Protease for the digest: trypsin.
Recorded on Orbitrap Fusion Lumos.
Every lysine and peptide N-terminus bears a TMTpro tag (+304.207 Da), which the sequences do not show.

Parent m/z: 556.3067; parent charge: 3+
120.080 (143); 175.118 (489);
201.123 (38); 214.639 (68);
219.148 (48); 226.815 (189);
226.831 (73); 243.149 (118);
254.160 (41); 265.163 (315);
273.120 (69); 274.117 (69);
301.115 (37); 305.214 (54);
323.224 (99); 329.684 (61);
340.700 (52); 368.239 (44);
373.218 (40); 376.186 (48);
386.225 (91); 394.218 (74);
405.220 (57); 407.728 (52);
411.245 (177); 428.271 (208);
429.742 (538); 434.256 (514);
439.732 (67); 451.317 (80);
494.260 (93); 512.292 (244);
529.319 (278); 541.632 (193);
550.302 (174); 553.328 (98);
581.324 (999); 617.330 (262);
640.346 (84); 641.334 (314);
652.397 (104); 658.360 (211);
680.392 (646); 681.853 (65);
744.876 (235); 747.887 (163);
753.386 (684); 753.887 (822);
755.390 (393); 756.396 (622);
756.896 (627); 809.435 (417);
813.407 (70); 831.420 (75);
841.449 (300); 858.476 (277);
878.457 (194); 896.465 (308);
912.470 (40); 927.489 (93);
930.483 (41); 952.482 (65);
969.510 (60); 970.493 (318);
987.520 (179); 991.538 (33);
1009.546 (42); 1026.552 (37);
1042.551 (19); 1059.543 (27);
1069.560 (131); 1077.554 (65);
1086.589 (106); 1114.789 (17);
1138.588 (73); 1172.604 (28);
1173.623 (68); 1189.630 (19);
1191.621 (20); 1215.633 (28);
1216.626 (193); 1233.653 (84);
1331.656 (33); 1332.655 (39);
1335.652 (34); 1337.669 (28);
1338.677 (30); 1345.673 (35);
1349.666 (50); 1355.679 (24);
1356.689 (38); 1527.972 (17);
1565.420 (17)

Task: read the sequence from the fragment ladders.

Taking the precursor at m/z 556.3067 with its charge of 3+, we get a neutral mass of 1665.898 Da.

Start at 19.018 (water plus a proton) and follow the y series from the C-terminus:
y1 175.118: +156.100 = R
y3 428.271: +253.153 = possibly P + R
y4 529.319: +101.048 = T
y5 658.360: +129.041 = E
y7 858.476: +200.116 = possibly L/I + S, or T + V
y8 987.520: +129.044 = E
y9 1086.589: +99.069 = V
y10 1233.653: +147.064 = F
Subtract the last y ion from the whole peptide (MH+): 433.25 = E with the terminal +304.21

From the N-terminus, the b series, with one proton (1.007) as its origin:
b1 434.256: +433.249 = E with the terminal +304.21
b2 581.324: +147.068 = F
b3 680.392: +99.068 = V
b4 809.435: +129.043 = E
b5 896.465: +87.030 = S
b6 1009.546: +113.081 = L/I
b7 1138.588: +129.042 = E

Together the steps give EFVESLET{253.153}R, with each open stretch written as its mass. Each L may be isoleucine.

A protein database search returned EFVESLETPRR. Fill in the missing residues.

- PR: calculated 253.154, observed 253.153
The peptide's calculated mass is 1665.901 Da.

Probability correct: 99%
Labelled peaks: Imm-F = 120.080; y(1) = 175.118; int(SL) = 201.123; y(3)++ = 214.639; int(PR) = 254.160; y(4)++ = 265.163; intact tag = 305.214; y(5)++ = 329.684; int(FVE) = 376.186; y(6)++ = 386.225; y(3)-NH3 = 411.245; y(3) = 428.271; y(7)++ = 429.742; b(1) = 434.256; y(8)++ = 494.260; y(4)-NH3 = 512.292; y(4) = 529.319; precursor-H2O+++ = 550.302; a(2) = 553.328; b(2) = 581.324; y(10)++ = 617.330; y(5)-H2O = 640.346; y(5)-NH3 = 641.334; a(3) = 652.397; y(5) = 658.360; b(3) = 680.392; b(4) = 809.435; y(7)-NH3 = 841.449; y(7) = 858.476; b(5)-H2O = 878.457; b(5) = 896.465; y(8)-H2O = 969.510; y(8)-NH3 = 970.493; y(8) = 987.520; b(6)-H2O = 991.538; b(6) = 1009.546; y(9)-NH3 = 1069.560; y(9) = 1086.589; b(7) = 1138.588; y(10)-H2O = 1215.633; y(10)-NH3 = 1216.626; y(10) = 1233.653